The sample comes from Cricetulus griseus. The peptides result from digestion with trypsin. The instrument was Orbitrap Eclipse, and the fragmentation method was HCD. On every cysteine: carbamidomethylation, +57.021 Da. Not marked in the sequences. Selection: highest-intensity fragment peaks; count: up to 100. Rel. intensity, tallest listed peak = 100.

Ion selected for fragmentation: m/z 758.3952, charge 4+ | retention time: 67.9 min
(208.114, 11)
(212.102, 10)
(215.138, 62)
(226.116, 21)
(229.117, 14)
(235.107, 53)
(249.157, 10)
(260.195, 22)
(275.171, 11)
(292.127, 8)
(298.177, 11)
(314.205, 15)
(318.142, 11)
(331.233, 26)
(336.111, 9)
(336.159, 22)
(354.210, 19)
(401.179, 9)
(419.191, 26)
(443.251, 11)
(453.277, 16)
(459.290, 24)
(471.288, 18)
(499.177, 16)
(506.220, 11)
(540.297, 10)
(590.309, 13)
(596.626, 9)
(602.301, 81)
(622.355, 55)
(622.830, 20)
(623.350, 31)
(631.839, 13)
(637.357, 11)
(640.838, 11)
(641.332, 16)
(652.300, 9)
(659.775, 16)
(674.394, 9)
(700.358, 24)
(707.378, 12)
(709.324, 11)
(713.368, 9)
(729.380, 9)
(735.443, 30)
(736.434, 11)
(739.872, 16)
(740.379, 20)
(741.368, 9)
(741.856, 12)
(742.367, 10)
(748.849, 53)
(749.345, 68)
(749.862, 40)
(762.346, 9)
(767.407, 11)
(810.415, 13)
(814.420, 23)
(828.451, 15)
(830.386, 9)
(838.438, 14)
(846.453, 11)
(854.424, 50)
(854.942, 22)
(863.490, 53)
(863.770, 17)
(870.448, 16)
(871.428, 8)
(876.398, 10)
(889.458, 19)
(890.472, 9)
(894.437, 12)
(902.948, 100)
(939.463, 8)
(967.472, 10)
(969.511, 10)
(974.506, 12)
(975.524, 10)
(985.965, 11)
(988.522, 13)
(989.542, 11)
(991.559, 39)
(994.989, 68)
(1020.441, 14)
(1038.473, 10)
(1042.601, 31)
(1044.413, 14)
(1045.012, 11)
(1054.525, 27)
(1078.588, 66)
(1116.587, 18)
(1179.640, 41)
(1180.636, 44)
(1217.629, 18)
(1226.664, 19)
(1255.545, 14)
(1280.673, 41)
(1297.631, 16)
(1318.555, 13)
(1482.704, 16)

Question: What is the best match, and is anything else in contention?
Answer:
1) TLVEFPQKVPSPPQGQGSVSEAQQHVQK (prob. 0.99)

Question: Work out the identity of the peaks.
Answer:
| m/z | ion |
|---|---|
| 215.138 | b2 |
| 275.171 | y2 |
| 314.205 | b3 |
| 354.210 | internal PQK |
| 443.251 | b4 |
| 453.277 | internal PQKV |
| 590.309 | b5 |
| 602.301 | y17^3 |
| 713.368 | y13^2 |
| 741.856 | y14^2 |
| 767.407 | y6 |
| 814.420 | y23^3 |
| 838.438 | y7 |
| 854.424 | y16^2 |
| 894.437 | y17-NH3^2 |
| 902.948 | y17^2 |
| 994.989 | y19^2 |
| 1042.601 | b9 |
| 1054.525 | y9 |
| 1226.664 | b11 |
| 1297.631 | y12 |
| 1482.704 | y14 |

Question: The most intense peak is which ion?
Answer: The annotation at m/z 902.948 is y17^2, which stands for the last 17 residues (PPQGQGSVSEAQQHVQK), charge 2+.

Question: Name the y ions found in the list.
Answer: y2, y6, y7, y9, y12, y13, y14, y16, y17, y19 and y23.

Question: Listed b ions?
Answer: b2, b3, b4, b5, b9 and b11.